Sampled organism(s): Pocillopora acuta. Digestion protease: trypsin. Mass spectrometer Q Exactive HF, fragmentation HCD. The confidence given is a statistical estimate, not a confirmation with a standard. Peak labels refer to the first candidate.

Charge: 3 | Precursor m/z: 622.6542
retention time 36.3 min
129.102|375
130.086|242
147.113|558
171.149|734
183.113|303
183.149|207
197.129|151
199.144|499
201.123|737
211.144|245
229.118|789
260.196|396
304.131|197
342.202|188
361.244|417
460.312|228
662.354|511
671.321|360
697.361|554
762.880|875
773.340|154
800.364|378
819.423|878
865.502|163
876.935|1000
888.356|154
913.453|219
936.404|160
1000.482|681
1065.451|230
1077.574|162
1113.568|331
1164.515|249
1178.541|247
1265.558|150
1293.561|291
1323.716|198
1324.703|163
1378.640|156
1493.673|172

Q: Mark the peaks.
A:
ion	m/z
y1 +K	147.113
y2 +L	260.196
y3 +T	361.244
y4 +V	460.312
y7 +YIE	865.502
y9 +PD	1077.574
y11^2 +C(cam)R	697.361
y12^2 +M	762.880
y13^2 +I	819.423
y14^2 +D	876.935
b2 +ID	229.118
b3 +I	342.202
b9	1164.515
y1-H2O	129.102
y1-NH3	130.086
a2	201.123

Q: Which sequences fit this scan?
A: IDIMC(cam)RPDYIEVTLK
Confidence: very high, 99%